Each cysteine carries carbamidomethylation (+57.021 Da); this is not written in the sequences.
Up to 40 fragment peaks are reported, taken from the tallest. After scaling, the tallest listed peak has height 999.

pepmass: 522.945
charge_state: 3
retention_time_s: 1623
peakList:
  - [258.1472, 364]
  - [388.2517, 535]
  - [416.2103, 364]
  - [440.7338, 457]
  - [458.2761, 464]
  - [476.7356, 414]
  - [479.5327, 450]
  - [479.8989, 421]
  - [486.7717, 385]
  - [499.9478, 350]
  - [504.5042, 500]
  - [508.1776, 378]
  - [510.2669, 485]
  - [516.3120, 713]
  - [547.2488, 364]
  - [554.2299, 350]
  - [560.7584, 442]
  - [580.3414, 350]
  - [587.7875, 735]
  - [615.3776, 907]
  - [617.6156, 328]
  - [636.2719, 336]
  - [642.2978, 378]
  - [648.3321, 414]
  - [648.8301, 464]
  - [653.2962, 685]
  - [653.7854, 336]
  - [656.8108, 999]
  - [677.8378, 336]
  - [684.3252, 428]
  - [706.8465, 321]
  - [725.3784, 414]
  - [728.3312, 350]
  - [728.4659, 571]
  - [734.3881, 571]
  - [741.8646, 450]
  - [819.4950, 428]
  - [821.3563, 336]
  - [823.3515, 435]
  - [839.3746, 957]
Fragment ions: [(839.3746, "b_7"), (615.3776, "y_5"), (516.3120, "y_4"), (653.2962, "b_6"), (728.4659, "y_6"), (734.3881, "y_12++"), (388.2517, "y_3"), (476.7356, "b_8++"), (725.3784, "y_12-H2O++"), (258.1472, "y_2-NH3"), (636.2719, "b_6-NH3"), (821.3563, "b_7-H2O")]
ID: VNSHSQWLVQIQK
Estimated confidence: 90%
Mods: none; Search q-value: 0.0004; Neutral mass: 1565.813 Da; Order not shown by the fragments: N2-Q6, I11-K13

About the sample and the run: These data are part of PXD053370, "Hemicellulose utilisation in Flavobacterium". The specimen is from Flavobacterium sp. F52. Experimental condition: strain: DSM2064 (UW101); material: whole cells; medium: minimal A medium with glucose. The sample was digested using trypsin. The instrument in this experiment was Orbitrap Fusion.